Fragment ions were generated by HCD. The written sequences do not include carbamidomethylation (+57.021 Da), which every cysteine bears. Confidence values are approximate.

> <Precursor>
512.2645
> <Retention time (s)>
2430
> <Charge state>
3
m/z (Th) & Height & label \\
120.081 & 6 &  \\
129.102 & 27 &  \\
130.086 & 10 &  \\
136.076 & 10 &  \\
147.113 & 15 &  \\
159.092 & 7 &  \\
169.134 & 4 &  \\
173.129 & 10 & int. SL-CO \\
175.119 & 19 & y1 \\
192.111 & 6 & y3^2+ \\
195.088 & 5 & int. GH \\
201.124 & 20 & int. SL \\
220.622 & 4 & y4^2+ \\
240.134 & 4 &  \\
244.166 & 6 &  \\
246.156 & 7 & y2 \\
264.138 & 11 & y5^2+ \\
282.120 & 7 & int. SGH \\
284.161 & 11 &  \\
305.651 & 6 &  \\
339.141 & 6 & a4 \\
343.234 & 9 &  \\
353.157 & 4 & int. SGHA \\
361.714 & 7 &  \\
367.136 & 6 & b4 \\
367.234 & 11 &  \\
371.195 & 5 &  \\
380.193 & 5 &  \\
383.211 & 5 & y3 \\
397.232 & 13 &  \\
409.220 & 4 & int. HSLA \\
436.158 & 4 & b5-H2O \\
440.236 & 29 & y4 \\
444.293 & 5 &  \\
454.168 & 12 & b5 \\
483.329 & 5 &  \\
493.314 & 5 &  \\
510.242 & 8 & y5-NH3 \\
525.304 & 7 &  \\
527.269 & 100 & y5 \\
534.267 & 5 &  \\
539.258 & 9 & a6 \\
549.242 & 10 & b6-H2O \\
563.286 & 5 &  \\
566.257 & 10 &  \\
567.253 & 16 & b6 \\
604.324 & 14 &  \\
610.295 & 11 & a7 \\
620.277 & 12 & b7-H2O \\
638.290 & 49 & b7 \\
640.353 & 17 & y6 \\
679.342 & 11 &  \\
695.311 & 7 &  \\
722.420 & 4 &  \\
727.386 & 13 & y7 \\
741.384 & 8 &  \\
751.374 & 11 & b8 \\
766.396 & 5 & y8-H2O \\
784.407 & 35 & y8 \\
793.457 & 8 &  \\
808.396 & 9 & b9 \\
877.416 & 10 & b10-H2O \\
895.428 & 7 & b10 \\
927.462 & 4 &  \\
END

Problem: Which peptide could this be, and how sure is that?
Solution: GGDHSLAIGSISGHAR
Certainty: near certain, 99%
Other possibilities: none in contention

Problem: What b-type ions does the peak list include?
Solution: b4, b5, b6, b7, b8, b9 and b10.